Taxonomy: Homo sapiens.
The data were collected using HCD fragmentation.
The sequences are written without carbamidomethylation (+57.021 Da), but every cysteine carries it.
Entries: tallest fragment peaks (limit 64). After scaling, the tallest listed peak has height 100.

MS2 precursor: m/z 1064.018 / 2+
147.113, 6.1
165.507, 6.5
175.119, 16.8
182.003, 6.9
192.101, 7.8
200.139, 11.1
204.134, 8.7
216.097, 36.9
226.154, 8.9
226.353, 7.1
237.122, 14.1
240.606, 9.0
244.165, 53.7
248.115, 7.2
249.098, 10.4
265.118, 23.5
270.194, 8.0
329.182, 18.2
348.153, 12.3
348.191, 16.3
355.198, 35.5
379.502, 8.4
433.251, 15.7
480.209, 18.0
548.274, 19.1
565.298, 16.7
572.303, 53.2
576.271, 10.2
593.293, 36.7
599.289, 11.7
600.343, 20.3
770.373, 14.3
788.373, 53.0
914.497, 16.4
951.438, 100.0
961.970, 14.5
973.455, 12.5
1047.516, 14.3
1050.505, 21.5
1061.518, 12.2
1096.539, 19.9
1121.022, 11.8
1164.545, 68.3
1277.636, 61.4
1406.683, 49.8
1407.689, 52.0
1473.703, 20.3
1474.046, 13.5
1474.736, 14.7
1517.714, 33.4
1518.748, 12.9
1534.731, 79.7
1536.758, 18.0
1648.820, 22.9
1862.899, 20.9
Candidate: YTTNIQELNVYSEAQEPK
Conf.: high
Alternatives: none
Modifications: none
Molecular formula: C93H143N23O34
Calculated monoisotopic mass: 2126.0168 Da
Matched intensity: 69%
Bonds covered: 12 of 17
Protein match: Leupaxin (LPXN, O60711)
Location: 62-79
Neutral mass: 2126.021 Da
Order not shown by the fragments: Y1-T2, T3-N4, S12-E13, A14-E16
Fragment annotation: 147.113 (y1); 244.165 (y2); 572.303 (y5); 788.373 (y7); 951.438 (y8); 1050.505 (y9); 1164.545 (y10); 1277.636 (y11); 1406.683 (y12); 1534.731 (y13); 1862.899 (y16); 265.118 (b2); 480.209 (b4); 593.293 (b5); 226.154 (y2-18); 355.198 (y3-18); 770.373 (y7-18); 1517.714 (y13-17); 348.153 (b3-18); 576.271 (b5-17); 237.122 (a2); 565.298 (a5); 216.097 (int. TN); 329.182 (int. TNI); 1407.689 (y12+i)